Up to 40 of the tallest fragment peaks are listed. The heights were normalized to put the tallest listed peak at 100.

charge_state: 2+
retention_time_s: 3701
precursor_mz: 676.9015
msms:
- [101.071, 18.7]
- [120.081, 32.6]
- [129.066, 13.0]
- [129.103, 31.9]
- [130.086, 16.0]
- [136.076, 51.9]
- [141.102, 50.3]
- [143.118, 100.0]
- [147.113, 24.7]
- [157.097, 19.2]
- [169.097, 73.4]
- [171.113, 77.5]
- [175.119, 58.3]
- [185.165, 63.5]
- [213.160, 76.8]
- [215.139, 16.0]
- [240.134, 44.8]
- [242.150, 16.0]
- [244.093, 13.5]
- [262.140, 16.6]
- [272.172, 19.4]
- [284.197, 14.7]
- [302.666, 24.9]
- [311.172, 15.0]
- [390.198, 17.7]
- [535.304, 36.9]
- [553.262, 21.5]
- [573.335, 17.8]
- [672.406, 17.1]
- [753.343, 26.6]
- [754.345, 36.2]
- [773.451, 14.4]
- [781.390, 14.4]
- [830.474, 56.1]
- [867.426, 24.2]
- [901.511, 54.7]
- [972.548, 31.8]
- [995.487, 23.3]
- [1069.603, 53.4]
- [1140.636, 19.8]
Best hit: LVAPAAGTVEAVVR (0.99)
Explained intensity: 42%
Cleavages seen: 9 of 13
Precursor neutral mass: 1351.788 Da
Ion assignments: b2 = 213.160 | a2 = 185.165 | y1 = 175.119 | y8 = 830.474 | y9 = 901.511 | y11 = 1069.603 | APA internal = 240.134 | y11(2+) = 535.304 | y10 = 972.548 | y12 = 1140.636 | y5 = 573.335 | y6 = 672.406 | APAA internal = 311.172 | b3 = 284.197 | y7 = 773.451

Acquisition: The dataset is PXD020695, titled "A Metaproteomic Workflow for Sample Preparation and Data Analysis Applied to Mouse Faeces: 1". Sample conditions: organism: mouse gut metagenome; material: faeces. The sample was digested using trypsin. The spectra come from Q Exactive HF, and fragmentation was by HCD.